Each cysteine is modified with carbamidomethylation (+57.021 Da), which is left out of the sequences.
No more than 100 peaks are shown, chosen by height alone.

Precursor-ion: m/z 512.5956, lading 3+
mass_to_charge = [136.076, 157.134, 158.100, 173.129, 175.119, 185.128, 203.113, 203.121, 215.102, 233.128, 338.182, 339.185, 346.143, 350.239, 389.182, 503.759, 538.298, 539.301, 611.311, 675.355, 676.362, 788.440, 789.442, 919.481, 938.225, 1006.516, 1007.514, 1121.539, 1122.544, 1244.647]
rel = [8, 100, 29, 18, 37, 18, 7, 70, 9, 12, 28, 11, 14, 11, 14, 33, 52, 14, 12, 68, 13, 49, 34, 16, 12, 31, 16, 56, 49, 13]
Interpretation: AIMVDSMLHTVYR (99%)
Modifications: none; Molecular formula: C67H110N18O19S2; Cleavages seen: 9 of 12; Protein: Ryanodine receptor 1 (Ryr1, E9PZQ0); Position in protein: 2577-2589; Protein's organism: Mus musculus; Stretches of unproven order: A1-I2, M3-V4, T10-V11
Labelled peaks: imm Y (136.076); a2 (157.134); y1 (175.119); b2 (185.128); internal VD (215.102); y2 (338.182); y2 M+1 (339.185); internal MVD (346.143); y8++ (503.759); y4 (538.298); y4 M+1 (539.301); y5 (675.355); y5 M+1 (676.362); y6 (788.440); y6 M+1 (789.442); y7 (919.481); y8 (1006.516); y8 M+1 (1007.514); y9 (1121.539); y9 M+1 (1122.544)

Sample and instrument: The sample was sourced from Mus musculus. Recorded for this sample: material: soleus muscle fiber sarcoplasm, laser-microdissected; extract: tryptic digest. The protease used was trypsin. Recorded on Q Exactive.